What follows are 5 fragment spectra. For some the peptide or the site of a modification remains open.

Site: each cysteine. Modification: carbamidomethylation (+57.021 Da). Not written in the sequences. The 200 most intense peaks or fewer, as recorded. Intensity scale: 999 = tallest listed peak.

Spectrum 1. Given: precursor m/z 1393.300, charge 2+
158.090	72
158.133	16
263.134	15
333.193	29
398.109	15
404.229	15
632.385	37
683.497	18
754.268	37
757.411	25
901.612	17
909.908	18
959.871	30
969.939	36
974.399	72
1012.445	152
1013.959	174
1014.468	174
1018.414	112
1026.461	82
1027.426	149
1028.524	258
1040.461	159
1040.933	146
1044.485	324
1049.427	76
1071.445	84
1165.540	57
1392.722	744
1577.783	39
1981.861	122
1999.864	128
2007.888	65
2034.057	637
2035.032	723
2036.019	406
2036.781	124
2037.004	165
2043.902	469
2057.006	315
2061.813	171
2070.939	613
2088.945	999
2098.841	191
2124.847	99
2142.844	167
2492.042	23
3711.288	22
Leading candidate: not identified
Neutral mass: 2784.585 Da

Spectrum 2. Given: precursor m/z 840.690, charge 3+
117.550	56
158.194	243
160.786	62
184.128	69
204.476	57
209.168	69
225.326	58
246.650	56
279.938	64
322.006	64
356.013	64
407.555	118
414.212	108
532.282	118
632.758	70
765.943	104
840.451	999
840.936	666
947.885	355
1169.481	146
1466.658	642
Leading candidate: no reliable match
Neutral mass: 2519.048 Da

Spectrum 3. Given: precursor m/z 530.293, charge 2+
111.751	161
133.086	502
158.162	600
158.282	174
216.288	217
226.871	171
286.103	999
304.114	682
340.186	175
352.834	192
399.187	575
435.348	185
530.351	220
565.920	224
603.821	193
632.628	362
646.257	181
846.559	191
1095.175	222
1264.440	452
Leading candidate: unknown
Neutral mass: 1058.571 Da

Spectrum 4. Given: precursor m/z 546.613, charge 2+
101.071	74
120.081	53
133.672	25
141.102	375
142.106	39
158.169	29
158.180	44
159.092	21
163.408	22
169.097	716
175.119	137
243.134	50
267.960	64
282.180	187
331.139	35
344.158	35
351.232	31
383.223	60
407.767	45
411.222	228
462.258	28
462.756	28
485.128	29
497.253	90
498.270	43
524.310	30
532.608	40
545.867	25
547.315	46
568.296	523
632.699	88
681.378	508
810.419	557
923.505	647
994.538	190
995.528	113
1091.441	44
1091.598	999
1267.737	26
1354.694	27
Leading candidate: unknown
Neutral mass: 1091.211 Da

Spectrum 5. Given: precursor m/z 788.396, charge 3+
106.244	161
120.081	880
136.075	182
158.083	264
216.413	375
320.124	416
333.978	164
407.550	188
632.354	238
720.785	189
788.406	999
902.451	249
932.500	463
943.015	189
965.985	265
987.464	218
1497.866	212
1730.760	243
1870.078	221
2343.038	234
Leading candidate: no confident match
Neutral mass: 2362.166 Da

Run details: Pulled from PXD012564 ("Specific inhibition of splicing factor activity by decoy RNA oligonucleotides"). The sample is from Homo sapiens. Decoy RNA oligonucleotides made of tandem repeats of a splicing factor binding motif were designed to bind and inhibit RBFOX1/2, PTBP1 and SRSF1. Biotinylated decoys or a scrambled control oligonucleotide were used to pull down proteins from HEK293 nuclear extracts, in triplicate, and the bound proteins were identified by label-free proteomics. Digestion of the proteins employed trypsin. Source instrument: Q Exactive. Peaks come from MaxQuant's processed lists, in which most multiply charged fragments are given as 1+.